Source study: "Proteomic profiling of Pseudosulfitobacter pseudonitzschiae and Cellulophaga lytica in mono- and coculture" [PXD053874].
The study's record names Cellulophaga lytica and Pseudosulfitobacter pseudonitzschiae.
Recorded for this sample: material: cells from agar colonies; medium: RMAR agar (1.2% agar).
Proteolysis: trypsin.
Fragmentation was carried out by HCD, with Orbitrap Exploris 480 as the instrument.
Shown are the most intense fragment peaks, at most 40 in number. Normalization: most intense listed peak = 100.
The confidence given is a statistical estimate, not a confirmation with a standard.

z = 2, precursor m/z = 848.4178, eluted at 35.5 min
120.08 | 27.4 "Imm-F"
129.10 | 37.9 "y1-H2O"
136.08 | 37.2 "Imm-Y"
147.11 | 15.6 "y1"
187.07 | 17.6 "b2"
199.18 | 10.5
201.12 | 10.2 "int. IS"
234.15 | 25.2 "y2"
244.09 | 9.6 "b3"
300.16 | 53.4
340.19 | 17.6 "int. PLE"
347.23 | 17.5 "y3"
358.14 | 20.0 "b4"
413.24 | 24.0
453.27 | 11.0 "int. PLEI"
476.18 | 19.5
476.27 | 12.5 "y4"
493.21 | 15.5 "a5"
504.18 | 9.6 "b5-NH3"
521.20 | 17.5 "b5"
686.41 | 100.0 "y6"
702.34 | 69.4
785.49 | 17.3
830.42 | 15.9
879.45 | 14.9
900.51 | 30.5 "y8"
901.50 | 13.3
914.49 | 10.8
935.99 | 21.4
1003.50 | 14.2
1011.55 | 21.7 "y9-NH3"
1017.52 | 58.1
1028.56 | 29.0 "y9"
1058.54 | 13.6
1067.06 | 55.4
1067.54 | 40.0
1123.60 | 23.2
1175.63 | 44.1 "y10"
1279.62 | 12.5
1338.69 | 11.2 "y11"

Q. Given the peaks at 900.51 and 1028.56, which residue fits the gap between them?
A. The gap comes to 128.05. The residue that fits is glutamine (Q), residue mass 128.06.

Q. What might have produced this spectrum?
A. ADGNYFQDVPLEISK
Match probability: 0.99